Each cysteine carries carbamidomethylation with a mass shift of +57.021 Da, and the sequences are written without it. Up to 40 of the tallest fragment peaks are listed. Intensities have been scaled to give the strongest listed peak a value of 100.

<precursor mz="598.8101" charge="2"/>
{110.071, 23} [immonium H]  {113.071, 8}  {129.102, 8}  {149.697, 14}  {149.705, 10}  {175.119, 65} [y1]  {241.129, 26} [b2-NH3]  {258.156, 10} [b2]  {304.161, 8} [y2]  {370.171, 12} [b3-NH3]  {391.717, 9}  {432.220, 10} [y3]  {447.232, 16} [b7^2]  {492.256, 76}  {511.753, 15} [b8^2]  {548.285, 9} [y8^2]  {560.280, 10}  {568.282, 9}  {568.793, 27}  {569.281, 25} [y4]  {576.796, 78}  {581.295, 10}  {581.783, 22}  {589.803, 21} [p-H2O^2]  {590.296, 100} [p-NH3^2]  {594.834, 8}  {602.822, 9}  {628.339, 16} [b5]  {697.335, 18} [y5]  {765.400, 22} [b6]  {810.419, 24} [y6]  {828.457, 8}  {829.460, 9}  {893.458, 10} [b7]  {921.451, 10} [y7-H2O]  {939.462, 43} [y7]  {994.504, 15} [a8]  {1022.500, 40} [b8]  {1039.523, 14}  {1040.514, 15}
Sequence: TRELQHQER - 99%
Chemical formula: C48H81N19O17
Calculated mass: 1195.6058 Da
Error: -0.1 ppm
Intensity explained: 61%
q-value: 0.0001
Taxon: Homo sapiens

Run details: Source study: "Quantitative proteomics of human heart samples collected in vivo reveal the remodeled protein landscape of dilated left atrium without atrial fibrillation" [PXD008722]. Organism of origin: Homo sapiens. Sample details: material: right atrium biopsy; clinical group: mitral valve regurgitation; fraction: 2. Proteolytic enzyme: trypsin. Data were collected with HCD fragmentation on Q Exactive.